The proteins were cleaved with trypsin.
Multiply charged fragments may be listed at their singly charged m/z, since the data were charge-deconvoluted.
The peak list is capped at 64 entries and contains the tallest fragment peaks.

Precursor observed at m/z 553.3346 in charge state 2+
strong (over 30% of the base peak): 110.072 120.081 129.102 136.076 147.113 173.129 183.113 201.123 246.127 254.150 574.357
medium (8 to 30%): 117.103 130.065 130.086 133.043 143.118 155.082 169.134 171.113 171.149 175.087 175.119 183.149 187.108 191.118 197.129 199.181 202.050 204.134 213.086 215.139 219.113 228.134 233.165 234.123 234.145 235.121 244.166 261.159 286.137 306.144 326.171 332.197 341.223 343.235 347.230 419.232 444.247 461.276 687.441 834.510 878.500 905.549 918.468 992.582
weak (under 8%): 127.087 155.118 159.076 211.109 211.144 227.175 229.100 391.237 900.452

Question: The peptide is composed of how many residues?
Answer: It contains 10 residues.

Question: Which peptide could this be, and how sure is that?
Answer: ISAFILNLSK
Reliability: secure
Could also be: n/a

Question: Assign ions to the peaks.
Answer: 120.081 [immonium F], 129.102 [y(1)-H2O], 130.086 [y(1)-NH3], 147.113 [y(1)], 159.076 [int SA], 173.129 [a(2)], 183.113 [b(2)-H2O], 191.118 [int AF-CO], 199.181 [int IL-CO], 201.123 [b(2)], 219.113 [int AF], 227.175 [int IL], 228.134 [int LN], 233.165 [int FI-CO], 234.145 [y(2)], 244.166 [a(3)], 254.150 [b(3)-H2O], 261.159 [int FI], 306.144 [int SAF], 332.197 [int AFI], 347.230 [y(3)], 391.237 [a(4)], 419.232 [b(4)], 444.247 [y(4)-NH3], 461.276 [y(4)], 574.357 [y(5)], 687.441 [y(6)], 834.510 [y(7)], 905.549 [y(8)], 992.582 [y(9)]